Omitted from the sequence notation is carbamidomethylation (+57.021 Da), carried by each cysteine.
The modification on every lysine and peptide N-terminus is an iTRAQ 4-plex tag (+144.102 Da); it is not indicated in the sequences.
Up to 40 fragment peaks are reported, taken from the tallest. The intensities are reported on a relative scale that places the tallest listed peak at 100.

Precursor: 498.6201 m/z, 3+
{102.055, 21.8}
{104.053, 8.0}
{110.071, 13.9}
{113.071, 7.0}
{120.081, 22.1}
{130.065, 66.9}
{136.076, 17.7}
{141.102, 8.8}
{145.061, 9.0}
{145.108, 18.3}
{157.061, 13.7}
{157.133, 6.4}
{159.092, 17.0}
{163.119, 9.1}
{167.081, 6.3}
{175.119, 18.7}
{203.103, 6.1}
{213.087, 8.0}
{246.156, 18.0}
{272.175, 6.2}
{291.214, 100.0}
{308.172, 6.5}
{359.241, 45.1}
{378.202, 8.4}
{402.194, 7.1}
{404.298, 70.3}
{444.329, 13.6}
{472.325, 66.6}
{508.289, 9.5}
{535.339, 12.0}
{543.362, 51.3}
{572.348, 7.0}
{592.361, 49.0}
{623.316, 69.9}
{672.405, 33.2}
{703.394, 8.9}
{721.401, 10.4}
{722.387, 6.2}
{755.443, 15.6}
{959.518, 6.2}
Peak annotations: 291.214 y1 | 404.298 y2 | 535.339 y3 | 592.361 y4 | 721.401 y5 | 246.156 b1 | 359.241 b2 | 472.325 b3 | 543.362 b4 | 672.405 b5 | 959.518 b8 | 703.394 y5-H2O | 755.443 b6-H2O | 444.329 a3 | 102.055 immonium E | 104.053 immonium M | 145.108 intact tag
Peptide call: TILAETEGMLK [99%]
Mods: only the fixed ones
Formula: C60[13C]6H116N14[15N]2O20S
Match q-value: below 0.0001
From protein: Ribosome-binding protein 1 (Rrbp1, Q99PL5)
Location: 1332-1342
Protein's organism: Mus musculus
Observed mass: 1492.838 Da
Order not fixed by the main ion series: none

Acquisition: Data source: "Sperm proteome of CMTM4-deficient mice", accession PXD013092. The specimen is from Mus musculus. Sample details: material: sperm; itraq mix: Cmtm4 knockout and wild type. The proteins underwent trypsin digestion. Mass spectrometer used: Q Exactive.